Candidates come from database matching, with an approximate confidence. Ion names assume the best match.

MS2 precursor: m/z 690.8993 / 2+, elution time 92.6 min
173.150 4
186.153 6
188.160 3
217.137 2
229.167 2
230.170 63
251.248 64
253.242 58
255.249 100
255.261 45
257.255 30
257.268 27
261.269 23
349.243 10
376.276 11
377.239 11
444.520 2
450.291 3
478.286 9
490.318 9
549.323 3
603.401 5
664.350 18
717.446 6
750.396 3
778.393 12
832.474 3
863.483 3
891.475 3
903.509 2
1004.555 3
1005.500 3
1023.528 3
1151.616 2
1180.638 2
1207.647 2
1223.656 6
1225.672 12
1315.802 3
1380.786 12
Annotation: 230.170 is cleaved tag | 349.243 is a1+ | 376.276 is y1+ | 377.239 is b1+ | 450.291 is a2+ | 478.286 is b2+ | 490.318 is y2+ | 549.323 is b3+ | 603.401 is y3+ | 664.350 is b4+ | 717.446 is y4+ | 750.396 is a5+ | 778.393 is b5+ | 832.474 is y5+ | 863.483 is a6+ | 891.475 is b6+ | 903.509 is y6+ | 1004.555 is y7+ | 1380.786 is precursor+
ID: [+229.1629]-FTADNLNK[+229.1629]
Confidence: 99%
Modifications: a TMT 6/10/11-plex tag on the N-terminus and a TMT 6/10/11-plex tag on K8; Chemical formula: C56[13C]8H103N13[15N]2O18; Calculated monoisotopic mass: 1379.7815 Da; Backbone bonds with an ion: 7 of 7; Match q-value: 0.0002; Protein match: Serine--tRNA ligase, cytoplasmic (A0A3Q2ECX2); Measured neutral mass: 1379.784 Da

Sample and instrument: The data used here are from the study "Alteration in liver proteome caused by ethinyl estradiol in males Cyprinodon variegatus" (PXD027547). Sample organism: Cyprinodon variegatus. The sample: run type: fraction series; material: liver; sex: male; TMT mix: 5 ethinyl estradiol 100 ng/L pools and 5 solvent control (DMSO) pools; time: 7 days exposure. The protein sample was treated with trypsin for digestion. The mass spectrometer used for acquisition was LTQ Orbitrap Elite.